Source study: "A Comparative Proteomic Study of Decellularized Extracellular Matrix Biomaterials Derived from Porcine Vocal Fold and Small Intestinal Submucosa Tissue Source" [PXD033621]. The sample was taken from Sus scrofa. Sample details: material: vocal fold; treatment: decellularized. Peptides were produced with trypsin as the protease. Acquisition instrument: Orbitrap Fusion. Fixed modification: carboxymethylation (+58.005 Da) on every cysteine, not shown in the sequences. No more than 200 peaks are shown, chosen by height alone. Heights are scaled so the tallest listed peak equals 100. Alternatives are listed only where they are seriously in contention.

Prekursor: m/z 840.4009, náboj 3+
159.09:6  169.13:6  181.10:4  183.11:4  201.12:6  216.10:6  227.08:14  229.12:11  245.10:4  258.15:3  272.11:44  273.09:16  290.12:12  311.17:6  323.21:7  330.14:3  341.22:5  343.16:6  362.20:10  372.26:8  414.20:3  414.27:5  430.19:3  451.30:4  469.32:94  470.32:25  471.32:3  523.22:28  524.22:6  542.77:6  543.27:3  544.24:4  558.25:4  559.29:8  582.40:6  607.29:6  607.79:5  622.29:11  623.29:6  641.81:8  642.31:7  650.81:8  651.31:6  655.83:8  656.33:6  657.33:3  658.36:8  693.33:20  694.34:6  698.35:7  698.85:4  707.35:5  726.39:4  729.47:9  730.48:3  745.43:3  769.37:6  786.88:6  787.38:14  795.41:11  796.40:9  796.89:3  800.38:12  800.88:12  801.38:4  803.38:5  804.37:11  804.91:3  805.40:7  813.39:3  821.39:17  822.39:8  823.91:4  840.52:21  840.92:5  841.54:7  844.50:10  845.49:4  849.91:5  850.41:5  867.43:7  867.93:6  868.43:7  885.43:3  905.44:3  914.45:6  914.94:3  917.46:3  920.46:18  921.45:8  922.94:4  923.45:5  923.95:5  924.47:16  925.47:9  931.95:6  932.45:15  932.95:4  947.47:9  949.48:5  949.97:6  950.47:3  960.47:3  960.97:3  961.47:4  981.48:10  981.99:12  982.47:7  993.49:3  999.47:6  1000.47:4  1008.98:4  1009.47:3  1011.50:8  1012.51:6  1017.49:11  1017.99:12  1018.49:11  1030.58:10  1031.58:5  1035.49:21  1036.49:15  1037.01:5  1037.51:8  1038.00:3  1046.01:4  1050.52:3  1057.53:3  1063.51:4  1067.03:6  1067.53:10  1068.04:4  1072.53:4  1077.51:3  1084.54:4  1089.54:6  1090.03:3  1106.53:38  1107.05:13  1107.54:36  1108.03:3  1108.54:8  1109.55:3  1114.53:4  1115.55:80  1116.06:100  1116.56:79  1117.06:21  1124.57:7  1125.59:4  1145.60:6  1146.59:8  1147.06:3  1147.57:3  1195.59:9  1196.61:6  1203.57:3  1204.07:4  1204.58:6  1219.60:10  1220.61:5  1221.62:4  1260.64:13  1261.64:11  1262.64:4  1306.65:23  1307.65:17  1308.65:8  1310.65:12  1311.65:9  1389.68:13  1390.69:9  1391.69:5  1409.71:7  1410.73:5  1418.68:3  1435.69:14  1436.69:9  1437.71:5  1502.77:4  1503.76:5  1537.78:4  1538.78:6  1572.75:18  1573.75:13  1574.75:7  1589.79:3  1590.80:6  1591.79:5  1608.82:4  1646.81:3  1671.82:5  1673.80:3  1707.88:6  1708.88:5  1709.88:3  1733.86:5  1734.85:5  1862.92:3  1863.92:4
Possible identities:
1) CKPVNTFVHESLADVQAVCSQK 0.99
Formula: C107H171N29O37S2; Theoretical neutral mass: 2518.1832 Da; Precursor mass error: -0.9 ppm; Explained intensity: 55%; From protein: Ribonuclease pancreatic (RNASE1, P61823); Protein positions: 66-87
Peak labels:
362.20  y3 +SQK
523.22  y4 +C
622.29  y5 +V
693.33  y6 +A
821.39  y7 +Q
920.46  y8 +V
1035.49  y9 +D
1106.53  y10 +A
1219.60  y11 +L
1306.65  y12 +S
1435.69  y13 +E
1572.75  y14 +H
786.88  y14(2+)
1671.82  y15 +V
960.47  y17(2+) +TF
1017.49  y18(2+) +N
1067.03  y19(2+) +V
1115.55  y20(2+) +P
290.12  b2 +CK
947.47  b8
1084.54  b9 +H
542.77  b9(2+)
607.29  b10(2+) +E
650.81  b11(2+) +S
707.35  b12(2+) +L
800.38  b14(2+) +AD
849.91  b15(2+) +V
949.48  b17(2+) +QA
258.15  y2-NH3
803.38  y7-H2O
804.37  y7-NH3
1418.68  y13-NH3
1008.98  y18-NH3(2+)
272.11  b2-H2O
273.09  b2-NH3
641.81  b11-H2O(2+)
698.35  b12-H2O(2+)
905.44  b16-NH3(2+)
1114.53  b20-NH3(2+)
183.11  int(SL-H2O)
201.12  int(SL)
216.10  int(NT)
343.16  int(DVQ)
414.20  int(ADVQ)
559.29  int(PVNTF)
658.36  int(PVNTFV)
524.22  y4 isotope
543.27  b9(2+) isotope
607.79  b10(2+) isotope
642.31  b11-H2O(2+) isotope
651.31  b11(2+) isotope
694.34  y6 isotope
698.85  b12-H2O(2+) isotope
800.88  b14(2+) isotope
801.38  b14(2+) 2nd isotope
822.39  y7 isotope
850.41  b15(2+) isotope
921.45  y8 isotope
960.97  y17(2+) isotope
961.47  y17(2+) 2nd isotope
1009.47  y18-NH3(2+) isotope
1017.99  y18(2+) isotope
1018.49  y18(2+) 2nd isotope
1036.49  y9 isotope
1037.51  y9 2nd isotope
1067.53  y19(2+) isotope
1068.04  y19(2+) 2nd isotope
1107.54  y10 isotope
1108.54  y10 2nd isotope
1116.06  y20(2+) isotope
1116.56  y20(2+) 2nd isotope
1117.06  y20(2+) 3rd isotope
1220.61  y11 isotope
1221.62  y11 2nd isotope
1307.65  y12 isotope
1308.65  y12 2nd isotope
1436.69  y13 isotope
1573.75  y14 isotope
1574.75  y14 2nd isotope